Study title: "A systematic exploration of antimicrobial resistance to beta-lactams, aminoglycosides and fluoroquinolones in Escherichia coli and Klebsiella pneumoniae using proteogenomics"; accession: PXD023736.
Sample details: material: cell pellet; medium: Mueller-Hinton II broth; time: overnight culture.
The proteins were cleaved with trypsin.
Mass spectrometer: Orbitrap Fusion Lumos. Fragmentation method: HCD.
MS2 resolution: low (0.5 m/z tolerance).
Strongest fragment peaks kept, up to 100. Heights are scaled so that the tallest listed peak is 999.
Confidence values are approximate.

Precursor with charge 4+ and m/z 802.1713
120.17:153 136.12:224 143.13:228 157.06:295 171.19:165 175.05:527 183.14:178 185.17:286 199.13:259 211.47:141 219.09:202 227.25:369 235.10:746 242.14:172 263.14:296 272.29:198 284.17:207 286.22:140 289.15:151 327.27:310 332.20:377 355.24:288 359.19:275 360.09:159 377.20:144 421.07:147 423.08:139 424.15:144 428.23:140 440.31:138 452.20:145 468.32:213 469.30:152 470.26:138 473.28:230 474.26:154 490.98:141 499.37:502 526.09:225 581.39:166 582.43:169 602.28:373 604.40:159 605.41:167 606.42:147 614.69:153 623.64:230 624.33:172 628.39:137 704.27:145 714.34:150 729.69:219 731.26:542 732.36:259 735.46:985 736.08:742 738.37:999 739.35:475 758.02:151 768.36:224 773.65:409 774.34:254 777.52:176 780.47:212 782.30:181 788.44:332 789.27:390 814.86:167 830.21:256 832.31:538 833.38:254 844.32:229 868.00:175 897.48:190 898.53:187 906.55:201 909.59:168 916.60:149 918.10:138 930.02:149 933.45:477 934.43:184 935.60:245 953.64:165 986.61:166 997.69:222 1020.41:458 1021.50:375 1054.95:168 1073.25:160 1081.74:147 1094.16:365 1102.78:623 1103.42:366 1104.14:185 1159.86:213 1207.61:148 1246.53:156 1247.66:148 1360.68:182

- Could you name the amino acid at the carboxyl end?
  Arginine, i.e. R.

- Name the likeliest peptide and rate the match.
  #1 AIM[Oxidation]ASDLGLNPNSAGSDIRVPLPPLTEERR	0.99

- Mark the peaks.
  {"735.46": "y20(3+)", "1102.78": "y20(2+)", "175.05": "y1", "499.37": "y8(2+)", "773.65": "y21(3+)", "332.20": "b3", "788.44": "y13(2+)", "157.06": "a2 or y1-H2O", "185.17": "b2", "1159.86": "y21(2+)", "605.41": "b6", "953.64": "y17(2+)", "1207.61": "y10", "918.10": "y16(2+)"}

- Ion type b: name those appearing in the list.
  b2, b3 and b6.

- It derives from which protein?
  Ribosome-recycling factor (frr, P0A807), residues 81 to 110.

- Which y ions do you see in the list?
  y1, y8, y10, y13, y16, y17, y20 and y21.